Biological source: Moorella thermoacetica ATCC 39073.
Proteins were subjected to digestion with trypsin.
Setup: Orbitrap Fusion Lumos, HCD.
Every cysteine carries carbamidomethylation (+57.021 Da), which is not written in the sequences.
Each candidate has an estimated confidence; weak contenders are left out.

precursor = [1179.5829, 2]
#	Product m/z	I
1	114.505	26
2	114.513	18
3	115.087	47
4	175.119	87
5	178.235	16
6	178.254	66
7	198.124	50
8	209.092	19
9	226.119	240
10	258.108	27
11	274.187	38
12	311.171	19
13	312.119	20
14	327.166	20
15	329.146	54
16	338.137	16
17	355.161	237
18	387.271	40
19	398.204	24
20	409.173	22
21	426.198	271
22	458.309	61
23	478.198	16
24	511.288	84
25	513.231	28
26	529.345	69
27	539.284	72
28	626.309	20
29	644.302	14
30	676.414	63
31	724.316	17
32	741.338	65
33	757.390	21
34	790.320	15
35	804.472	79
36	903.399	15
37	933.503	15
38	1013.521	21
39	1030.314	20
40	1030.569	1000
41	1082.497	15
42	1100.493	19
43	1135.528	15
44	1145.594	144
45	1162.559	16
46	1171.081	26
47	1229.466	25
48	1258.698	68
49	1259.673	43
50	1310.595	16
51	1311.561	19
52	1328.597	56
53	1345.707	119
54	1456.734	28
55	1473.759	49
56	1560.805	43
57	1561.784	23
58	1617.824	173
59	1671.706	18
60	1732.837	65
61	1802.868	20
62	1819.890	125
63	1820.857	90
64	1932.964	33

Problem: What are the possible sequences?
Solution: PQEALSDGSQSLDPEQFAALVR - 99%

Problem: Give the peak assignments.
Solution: {"175.12": "y1", "198.12": "a2", "209.09": "b2-NH3", "226.12": "b2", "258.11": "internal QE", "274.19": "y2", "327.17": "a3", "329.15": "internal QEA", "338.14": "b3-NH3", "355.16": "b3", "387.27": "y3", "398.20": "a4", "409.17": "b4-NH3", "426.20": "b4", "458.31": "y4", "511.29": "a5", "529.35": "y5", "539.28": "b5", "626.31": "b6", "644.30": "internal PEQFAA", "676.41": "y6", "724.32": "b7-NH3", "741.34": "b7", "804.47": "y7", "1030.57": "y9", "1100.49": "b11", "1145.59": "y10", "1310.60": "b13-H2O", "1311.56": "b13-NH3", "1328.60": "b13", "1345.71": "y12", "1456.73": "y13-NH3", "1473.76": "y13", "1560.81": "y14", "1617.82": "y15", "1732.84": "y16", "1802.87": "y17-NH3", "1819.89": "y17", "1932.96": "y18"}

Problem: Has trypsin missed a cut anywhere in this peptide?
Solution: No missed cleavages.

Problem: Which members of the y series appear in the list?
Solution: y1, y2, y3, y4, y5, y6, y7, y9, y10, y12, y13, y14, y15, y16, y17 and y18.

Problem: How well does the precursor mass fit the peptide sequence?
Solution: Calc. m/z 1179.5822, error +0.6 ppm.

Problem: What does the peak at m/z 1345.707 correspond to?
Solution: m/z 1345.707 is assigned as y12, that is, the last 12 residues (SLDPEQFAALVR), charge 1+.